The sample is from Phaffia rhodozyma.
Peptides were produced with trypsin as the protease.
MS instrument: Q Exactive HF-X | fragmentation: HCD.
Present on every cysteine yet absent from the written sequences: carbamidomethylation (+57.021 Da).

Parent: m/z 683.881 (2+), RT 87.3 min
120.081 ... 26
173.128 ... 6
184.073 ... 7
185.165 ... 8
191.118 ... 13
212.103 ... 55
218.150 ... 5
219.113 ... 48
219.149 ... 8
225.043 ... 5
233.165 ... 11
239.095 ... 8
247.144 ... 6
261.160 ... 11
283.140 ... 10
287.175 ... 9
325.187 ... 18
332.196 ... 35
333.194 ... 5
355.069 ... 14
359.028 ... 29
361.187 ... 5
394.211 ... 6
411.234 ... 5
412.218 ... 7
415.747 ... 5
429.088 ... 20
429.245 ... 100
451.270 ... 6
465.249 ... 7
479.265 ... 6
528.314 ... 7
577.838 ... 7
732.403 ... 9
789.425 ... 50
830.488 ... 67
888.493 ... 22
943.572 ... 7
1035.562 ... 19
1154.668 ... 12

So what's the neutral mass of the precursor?
1365.747 Da, i.e. (m/z − 1.00728) × 2.

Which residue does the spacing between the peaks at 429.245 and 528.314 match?
Spacing 99.069 -> valine (V), residue mass 99.068.

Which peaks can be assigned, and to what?
m/z 218.150: y2 +AK
m/z 429.245: y4 +PN
m/z 528.314: y5 +V
m/z 732.403: y7 +GF
m/z 789.425: y8 +G
m/z 888.493: y9 +V
m/z 219.113: b2 +FA
m/z 332.196: b3 +I
m/z 479.265: b4 +F
m/z 1035.562: b10
m/z 411.234: y4-H2O
m/z 412.218: y4-NH3
m/z 191.118: a2
m/z 451.270: a4
m/z 212.103: internal PN
m/z 219.149: internal FV-CO
m/z 233.165: internal IF-CO
m/z 247.144: internal FV
m/z 261.160: internal IF
m/z 283.140: internal PNA
m/z 361.187: internal FVGG
m/z 120.081: Imm-F

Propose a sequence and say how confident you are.
FAIFVGGFVPNAK
Certainty: 99%
Other possibilities: n/a

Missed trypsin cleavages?
Missed cleavages: none.

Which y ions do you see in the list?
y2, y4, y5, y7, y8 and y9.